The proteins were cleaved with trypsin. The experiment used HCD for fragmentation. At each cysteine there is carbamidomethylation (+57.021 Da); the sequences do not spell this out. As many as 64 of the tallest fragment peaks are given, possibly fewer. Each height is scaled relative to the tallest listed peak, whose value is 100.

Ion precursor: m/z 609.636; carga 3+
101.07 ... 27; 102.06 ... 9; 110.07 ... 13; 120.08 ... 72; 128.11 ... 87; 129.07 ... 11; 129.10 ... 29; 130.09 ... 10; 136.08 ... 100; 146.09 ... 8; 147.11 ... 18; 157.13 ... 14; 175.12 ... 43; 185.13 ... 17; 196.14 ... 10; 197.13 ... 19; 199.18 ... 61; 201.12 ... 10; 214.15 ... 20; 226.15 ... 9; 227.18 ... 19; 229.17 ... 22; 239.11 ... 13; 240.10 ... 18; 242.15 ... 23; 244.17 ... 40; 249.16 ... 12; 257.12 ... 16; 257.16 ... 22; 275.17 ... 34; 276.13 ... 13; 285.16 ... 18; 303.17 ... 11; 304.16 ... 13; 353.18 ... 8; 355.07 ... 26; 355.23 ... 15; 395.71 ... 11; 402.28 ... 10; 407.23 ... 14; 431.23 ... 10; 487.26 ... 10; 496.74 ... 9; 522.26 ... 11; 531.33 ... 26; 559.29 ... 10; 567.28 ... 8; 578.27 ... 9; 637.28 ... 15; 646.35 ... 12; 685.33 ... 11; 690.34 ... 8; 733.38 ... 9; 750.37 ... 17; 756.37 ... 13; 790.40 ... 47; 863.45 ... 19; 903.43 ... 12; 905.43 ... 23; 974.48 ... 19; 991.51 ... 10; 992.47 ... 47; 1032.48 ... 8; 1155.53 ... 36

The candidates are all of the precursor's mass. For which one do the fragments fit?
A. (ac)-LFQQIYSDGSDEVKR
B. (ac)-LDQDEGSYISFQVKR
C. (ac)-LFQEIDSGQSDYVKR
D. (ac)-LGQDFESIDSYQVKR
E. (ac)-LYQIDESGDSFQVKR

A: (ac)-LFQQIYSDGSDEVKR.

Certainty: 99%
Peak annotations: 175.12 is y1; 402.28 is y3; 531.33 is y4; 646.35 is y5; 733.38 is y6; 790.40 is y7; 395.71 is y7(2+); 905.43 is y8; 992.47 is y9; 496.74 is y9(2+); 1155.53 is y10; 578.27 is y10(2+); 303.17 is b2; 431.23 is b3; 559.29 is b4; 257.16 is y4-H2O(2+); 285.16 is b2-H2O; 128.11 is a1; 275.17 is a2; 214.15 is internal-QI-CO; 242.15 is internal-QI; 257.12 is internal-QQ; 276.13 is internal-FQ; 101.07 is immonium Q; 102.06 is immonium E; 120.08 is immonium F; 136.08 is immonium Y